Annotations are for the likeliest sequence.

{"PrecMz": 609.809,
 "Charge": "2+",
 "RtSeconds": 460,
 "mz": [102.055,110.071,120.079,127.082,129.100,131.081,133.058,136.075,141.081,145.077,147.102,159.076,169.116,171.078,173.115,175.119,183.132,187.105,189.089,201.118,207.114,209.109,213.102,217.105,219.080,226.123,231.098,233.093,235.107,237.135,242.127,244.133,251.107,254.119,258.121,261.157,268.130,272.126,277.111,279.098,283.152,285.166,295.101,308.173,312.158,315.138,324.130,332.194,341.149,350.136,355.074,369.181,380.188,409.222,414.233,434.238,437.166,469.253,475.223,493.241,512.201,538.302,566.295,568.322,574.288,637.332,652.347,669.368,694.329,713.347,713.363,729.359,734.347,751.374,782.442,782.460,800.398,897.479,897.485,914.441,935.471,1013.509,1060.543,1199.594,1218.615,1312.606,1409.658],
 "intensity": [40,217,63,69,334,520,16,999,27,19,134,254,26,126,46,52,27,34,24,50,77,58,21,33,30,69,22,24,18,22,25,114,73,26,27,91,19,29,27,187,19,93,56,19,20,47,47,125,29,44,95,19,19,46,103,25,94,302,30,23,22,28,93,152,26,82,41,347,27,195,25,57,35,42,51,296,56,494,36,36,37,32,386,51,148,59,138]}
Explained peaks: immonium H (110.071), a2 (131.081), immonium Y (136.075), b2 (159.076), AY-CO internal (207.114), AY internal (235.107), VH internal (237.135), y2-NH3 (244.133), y2 (261.157), YD internal (279.098), VHA internal (308.173), y3 (332.194), AYD internal (350.136), TVHA internal (409.222), b4 (437.166), y4 (469.253), y10^2+ (566.295), y5 (568.322), y6-NH3 (652.347), y6 (669.368), y7 (782.460), y8 (897.479), y9 (1060.543), prec (1218.615)
Sequence: SAYDLTVHANK (prob. 0.99)
PTMs: none | Molecular formula: C53H83N15O18 | Share of listed intensity explained: 61% | Cleavages seen: 9 of 10 | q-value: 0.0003 | Observed mass: 1217.603 Da | Residues whose order the peaks leave open: N10-K11

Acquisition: Cleaved with trypsin.